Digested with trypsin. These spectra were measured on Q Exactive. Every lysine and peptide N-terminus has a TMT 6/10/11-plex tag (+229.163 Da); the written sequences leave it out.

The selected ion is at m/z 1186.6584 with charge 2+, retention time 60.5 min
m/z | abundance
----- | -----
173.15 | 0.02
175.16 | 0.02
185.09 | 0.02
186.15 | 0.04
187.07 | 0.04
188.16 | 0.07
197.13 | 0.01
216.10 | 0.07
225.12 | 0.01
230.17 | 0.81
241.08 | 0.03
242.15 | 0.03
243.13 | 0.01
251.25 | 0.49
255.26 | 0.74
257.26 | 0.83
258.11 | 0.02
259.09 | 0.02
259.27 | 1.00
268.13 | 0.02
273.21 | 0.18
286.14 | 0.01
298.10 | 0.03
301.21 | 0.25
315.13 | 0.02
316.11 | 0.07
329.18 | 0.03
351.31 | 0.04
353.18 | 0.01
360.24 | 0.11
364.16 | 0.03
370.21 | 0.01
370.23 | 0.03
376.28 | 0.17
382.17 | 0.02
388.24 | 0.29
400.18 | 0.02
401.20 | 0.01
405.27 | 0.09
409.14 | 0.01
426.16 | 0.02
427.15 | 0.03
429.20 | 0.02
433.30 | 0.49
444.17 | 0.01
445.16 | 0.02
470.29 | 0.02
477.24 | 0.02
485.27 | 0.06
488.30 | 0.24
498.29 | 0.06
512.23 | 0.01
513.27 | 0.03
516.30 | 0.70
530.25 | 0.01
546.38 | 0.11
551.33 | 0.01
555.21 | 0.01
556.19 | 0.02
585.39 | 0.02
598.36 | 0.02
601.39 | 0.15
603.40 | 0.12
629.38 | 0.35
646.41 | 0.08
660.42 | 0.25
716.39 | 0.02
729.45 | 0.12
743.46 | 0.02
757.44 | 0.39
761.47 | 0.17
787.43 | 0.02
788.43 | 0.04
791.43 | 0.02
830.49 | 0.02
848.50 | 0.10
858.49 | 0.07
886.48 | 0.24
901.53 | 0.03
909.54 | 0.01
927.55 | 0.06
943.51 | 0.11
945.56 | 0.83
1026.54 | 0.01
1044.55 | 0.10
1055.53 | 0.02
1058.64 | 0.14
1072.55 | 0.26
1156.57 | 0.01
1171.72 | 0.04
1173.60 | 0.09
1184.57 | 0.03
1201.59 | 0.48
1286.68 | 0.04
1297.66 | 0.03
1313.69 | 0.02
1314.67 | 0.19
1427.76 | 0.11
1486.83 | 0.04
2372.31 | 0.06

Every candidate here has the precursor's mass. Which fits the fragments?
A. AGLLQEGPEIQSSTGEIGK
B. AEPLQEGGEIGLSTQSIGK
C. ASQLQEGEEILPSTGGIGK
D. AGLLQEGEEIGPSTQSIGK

The answer is C, ASQLQEGEEILPSTGGIGK.

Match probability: 99%
Peak identities: 945.56 is y8+, 230.17 is whole tag, 516.30 is b3+, 433.30 is y2+, 1201.59 is b9+, 757.44 is b5+, 629.38 is b4+, 388.24 is b2+, 1072.55 is b8+, 301.21 is b1+, 660.42 is y5+, 886.48 is b6+, 488.30 is a3+, 1314.67 is b10+, 273.21 is a1+, 376.28 is y1+, 761.47 is y6+, 601.39 is a4+, 1058.64 is y9+, 603.40 is y4+, 729.45 is a5+, 360.24 is a2+, 943.51 is b7+, 546.38 is y3+, 1427.76 is b11+, 848.50 is y7+, 1044.55 is a8+, 1173.60 is a9+, 858.49 is a6+, 316.11 is internal EGE, 216.10 is internal SQ, 498.29 is b3-H2O+, 2372.31 is p+, 927.55 is y8-H2O+, 187.07 is internal EG, 1486.83 is y13+, 1171.72 is y10+, 1286.68 is a10+, 241.08 is internal EE-H2O, 1184.57 is b9-NH3+, 329.18 is internal SQL, 298.10 is internal EGE-H2O, 242.15 is internal QL, 513.27 is internal PSTGGI, 370.23 is b2-H2O+, 400.18 is internal PSTGG, 1055.53 is b8-NH3+, 830.49 is y7-H2O+, 185.09 is internal PS, 258.11 is internal QE, 743.46 is y6-H2O+, 268.13 is internal PST-H2O, 315.13 is internal QEG, 585.39 is y4-H2O+, 259.09 is internal EE, 445.16 is internal EGEE, 429.20 is internal GEEI, 243.13 is internal EI, 370.21 is internal QLQ, 286.14 is internal PST, 444.17 is internal QEGE, 225.12 is internal EI-H2O